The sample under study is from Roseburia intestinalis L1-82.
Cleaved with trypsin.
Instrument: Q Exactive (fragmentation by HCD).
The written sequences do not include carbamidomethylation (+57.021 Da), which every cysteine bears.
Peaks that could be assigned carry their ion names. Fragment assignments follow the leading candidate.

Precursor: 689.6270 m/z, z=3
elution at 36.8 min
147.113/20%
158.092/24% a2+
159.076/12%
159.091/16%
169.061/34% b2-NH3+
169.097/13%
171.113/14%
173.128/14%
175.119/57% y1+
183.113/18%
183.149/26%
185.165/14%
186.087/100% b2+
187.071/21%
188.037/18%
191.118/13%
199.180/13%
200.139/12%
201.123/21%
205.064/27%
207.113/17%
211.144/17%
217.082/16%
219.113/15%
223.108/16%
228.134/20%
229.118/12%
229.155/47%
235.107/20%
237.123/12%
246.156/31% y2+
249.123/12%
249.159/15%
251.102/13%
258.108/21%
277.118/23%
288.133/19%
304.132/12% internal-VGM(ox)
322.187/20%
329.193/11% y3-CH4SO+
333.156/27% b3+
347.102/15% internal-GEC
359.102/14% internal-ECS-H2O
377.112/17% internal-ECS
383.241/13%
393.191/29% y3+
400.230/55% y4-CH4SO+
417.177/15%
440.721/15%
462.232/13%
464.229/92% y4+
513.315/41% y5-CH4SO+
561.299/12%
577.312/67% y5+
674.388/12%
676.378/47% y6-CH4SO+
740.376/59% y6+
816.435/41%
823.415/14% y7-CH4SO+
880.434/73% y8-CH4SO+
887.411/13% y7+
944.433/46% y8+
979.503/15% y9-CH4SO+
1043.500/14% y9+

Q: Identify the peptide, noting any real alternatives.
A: ANFEGECSEVGM(ox)YLAM(ox)AR, probability 0.99

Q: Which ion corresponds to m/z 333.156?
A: m/z 333.156 is b3+: the first 3 residues (ANF), charge 1+.